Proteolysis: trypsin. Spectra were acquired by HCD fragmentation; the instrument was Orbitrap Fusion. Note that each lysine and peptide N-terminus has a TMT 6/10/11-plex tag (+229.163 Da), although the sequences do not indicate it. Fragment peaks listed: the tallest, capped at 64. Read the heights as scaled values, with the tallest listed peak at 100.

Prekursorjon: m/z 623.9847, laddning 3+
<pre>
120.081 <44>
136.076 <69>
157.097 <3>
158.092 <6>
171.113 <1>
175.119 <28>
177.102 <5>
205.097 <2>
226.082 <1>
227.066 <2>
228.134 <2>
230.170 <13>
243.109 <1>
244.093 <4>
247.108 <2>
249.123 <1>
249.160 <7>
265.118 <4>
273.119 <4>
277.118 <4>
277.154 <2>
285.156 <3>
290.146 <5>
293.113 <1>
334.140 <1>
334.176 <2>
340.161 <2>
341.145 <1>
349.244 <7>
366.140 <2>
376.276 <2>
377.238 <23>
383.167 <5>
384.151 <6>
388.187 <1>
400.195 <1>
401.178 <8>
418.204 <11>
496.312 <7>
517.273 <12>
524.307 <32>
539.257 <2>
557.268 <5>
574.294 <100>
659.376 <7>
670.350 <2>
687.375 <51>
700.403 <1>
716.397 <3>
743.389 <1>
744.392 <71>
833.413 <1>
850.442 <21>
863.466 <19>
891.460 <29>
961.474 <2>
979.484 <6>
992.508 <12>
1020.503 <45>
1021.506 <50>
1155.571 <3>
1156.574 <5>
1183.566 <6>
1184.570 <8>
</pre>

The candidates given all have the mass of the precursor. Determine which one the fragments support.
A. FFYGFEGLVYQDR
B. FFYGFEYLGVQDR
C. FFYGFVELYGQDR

B, i.e. FFYGFEYLGVQDR. Matches (b and y ions) = 12 for A, 14 for B and 10 for C.

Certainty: 0.99
Explained peaks:
120.081 Imm-F
136.076 Imm-Y
157.097 internal-GV
158.092 y1-NH3
171.113 internal-LG
175.119 y1
177.102 internal-GF-CO
205.097 internal-GF
228.134 internal-VQ
230.170 tag ion
244.093 internal-QD
249.123 internal-FE-CO
249.160 internal-YL-CO
265.118 internal-EY-CO
273.119 y2-NH3
277.118 internal-FE
277.154 internal-YL
285.156 internal-GVQ
290.146 y2
293.113 internal-EY
334.140 internal-GFE
334.176 internal-YLG
349.244 a1
377.238 b1
400.195 y3-H2O
401.178 y3-NH3
418.204 y3
496.312 a2
517.273 y4
524.307 b2
557.268 y5-NH3
574.294 y5
659.376 a3
670.350 y6-NH3
687.375 b3
716.397 a4
744.392 b4
833.413 y7-NH3
850.442 y7
863.466 a5
891.460 b5
961.474 y8-H2O
979.484 y8
992.508 a6
1020.503 b6
1021.506 b6 M+1
1155.571 a7
1183.566 b7
1184.570 b7 M+1